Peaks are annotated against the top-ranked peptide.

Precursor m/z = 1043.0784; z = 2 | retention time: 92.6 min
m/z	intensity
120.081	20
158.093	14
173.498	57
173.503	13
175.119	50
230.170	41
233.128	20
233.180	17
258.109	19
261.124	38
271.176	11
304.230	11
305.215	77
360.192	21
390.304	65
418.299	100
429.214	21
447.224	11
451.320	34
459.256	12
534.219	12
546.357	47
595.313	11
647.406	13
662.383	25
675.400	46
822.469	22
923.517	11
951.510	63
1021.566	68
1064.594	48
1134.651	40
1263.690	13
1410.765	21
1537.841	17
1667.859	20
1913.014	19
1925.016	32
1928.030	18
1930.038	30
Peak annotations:
y1 +R 175.119
y6 662.383
y9 +PYV 1021.566
y10 +L 1134.651
y11 +E 1263.690
y12 +F 1410.765
y14 +QE 1667.859
b1 +[+304.2071]-L 418.299
b2 +Q 546.357
b3 +E 675.400
b4 +F 822.469
b5 +E 951.510
b6 +L 1064.594
y1-NH3 158.093
y2-NH3 271.176
y4-NH3 459.256
a1 390.304
a3 647.406
a5 923.517
PY-CO internal 233.128
QE internal 258.109
PY internal 261.124
PYV internal 360.192
PYVS internal 447.224
QEFE internal 534.219
immonium F 120.081
whole tag 305.215
Candidates:
1. [+304.2071]-LQEFELPYVSVTSLR [99%]
PTMs: a TMTpro tag on the N-terminus | Chemical formula: C90[13C]7H154N20[15N]2O28 | Calculated monoisotopic mass: 2084.1478 Da | Cleavages seen: 8 of 14 | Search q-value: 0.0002 | Protein match: Sorting nexin-17 (Snx17, Q6AYS6) | Protein positions: 179-193 | Neutral mass: 2084.142 Da

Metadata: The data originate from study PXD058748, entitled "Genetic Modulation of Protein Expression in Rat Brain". Species of origin: Rattus norvegicus. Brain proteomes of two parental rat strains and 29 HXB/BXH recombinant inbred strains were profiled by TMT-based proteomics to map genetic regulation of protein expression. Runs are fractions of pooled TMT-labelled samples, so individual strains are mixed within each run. The sample: material: whole brain. For digestion, trypsin was used. The fragmentation method was HCD, and the measurements were made on Orbitrap Fusion.